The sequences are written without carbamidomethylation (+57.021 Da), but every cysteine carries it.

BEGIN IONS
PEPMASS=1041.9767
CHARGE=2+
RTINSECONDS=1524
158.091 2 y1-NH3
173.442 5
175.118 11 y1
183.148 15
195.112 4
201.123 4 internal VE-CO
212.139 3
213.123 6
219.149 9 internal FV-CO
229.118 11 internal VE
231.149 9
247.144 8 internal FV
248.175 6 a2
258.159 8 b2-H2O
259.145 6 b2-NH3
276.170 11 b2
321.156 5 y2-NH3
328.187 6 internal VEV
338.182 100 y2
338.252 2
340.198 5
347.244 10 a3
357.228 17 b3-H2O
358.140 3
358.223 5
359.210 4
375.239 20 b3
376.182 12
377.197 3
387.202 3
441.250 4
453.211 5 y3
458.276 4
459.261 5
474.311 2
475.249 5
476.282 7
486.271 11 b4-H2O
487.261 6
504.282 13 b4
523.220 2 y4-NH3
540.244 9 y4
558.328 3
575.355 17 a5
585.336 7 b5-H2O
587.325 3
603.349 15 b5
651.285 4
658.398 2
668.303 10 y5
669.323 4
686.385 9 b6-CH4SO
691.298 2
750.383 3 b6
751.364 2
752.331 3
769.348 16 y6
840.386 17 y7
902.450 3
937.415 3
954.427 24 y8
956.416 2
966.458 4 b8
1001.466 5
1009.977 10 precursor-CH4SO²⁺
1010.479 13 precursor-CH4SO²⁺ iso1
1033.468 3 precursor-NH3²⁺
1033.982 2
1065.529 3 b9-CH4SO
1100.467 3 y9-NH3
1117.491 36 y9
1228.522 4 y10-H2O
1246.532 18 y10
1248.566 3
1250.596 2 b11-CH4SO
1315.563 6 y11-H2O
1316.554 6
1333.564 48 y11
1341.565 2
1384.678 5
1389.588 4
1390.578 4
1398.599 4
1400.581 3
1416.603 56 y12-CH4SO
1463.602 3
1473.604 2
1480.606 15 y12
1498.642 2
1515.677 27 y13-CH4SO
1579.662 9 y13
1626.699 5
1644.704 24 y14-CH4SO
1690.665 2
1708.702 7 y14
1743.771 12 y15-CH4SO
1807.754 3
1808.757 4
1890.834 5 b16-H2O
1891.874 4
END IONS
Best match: KFVEVM[Oxidation]SEYNATQSDYR (0.99)
Formula: C90H135N23O32S; Calculated monoisotopic mass: 2081.9364 Da; Cleavages seen: 15 of 16; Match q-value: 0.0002; Organism: Mus musculus; Measured neutral mass: 2081.939 Da; Order not fixed by the main ion series: K1-F2

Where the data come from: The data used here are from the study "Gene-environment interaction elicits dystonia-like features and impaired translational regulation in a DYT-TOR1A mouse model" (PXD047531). Source species: Mus musculus. Sample conditions: material: cerebral cortex; treatment: naive (no nerve injury); fraction: 5. Protein cleavage by trypsin. For these measurements the instrument was Orbitrap Fusion and fragmentation was done by HCD.